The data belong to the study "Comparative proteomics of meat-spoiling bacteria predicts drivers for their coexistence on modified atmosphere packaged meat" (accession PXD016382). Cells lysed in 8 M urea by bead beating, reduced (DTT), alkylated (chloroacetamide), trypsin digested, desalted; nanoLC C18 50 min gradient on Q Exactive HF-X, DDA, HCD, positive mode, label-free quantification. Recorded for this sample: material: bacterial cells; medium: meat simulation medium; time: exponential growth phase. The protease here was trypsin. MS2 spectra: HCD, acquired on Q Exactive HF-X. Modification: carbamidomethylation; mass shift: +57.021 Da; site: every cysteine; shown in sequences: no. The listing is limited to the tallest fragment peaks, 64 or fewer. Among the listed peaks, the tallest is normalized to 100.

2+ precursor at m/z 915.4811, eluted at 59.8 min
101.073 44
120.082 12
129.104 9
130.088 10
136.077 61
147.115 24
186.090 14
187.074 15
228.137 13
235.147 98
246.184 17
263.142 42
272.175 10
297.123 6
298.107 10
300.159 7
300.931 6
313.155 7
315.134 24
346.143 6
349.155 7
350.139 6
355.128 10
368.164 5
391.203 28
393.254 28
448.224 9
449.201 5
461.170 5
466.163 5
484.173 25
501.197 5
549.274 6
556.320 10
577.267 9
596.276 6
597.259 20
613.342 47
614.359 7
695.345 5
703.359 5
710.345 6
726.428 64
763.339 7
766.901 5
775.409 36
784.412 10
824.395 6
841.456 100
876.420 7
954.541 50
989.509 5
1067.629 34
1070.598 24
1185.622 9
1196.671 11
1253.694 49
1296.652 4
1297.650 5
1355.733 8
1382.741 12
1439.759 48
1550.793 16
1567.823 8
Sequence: YVQGEGELLN[+0.9840]LGYFVK
Assignment confidence: almost certain
Molecular formula: C86H128N18O26; Monoisotopic mass: 1828.9247 Da; Bonds covered: 14 of 15; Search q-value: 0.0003; Order not fixed by the main ion series: Y1-V2
Annotated peaks:
mz,ion
147.115,y1 +K
246.184,y2 +V
393.254,y3 +F
556.320,y4 +Y
613.342,y5 +G
726.428,y6 +L
841.456,y7 +N[+0.9840]
954.541,y8 +L
1067.629,y9 +L
1196.671,y10 +E
1253.694,y11 +G
1382.741,y12 +E
1439.759,y13 +G
1567.823,y14 +Q
784.412,y14++
263.142,b2 +YV
391.203,b3 +Q
448.224,b4 +G
577.267,b5 +E
763.339,b7 +GE
876.420,b8 +L
989.509,b9 +L
129.104,y1-H2O
130.088,y1-NH3
1550.793,y14-NH3
775.409,y14-H2O++
235.147,a2
549.274,a5
186.090,int. QG
187.074,int. GE
228.137,int. VQ
297.123,int. QGE-H2O
300.159,int. GEL
315.134,int. QGE
368.164,int. GYF
101.073,immonium Q
120.082,immonium F
136.077,immonium Y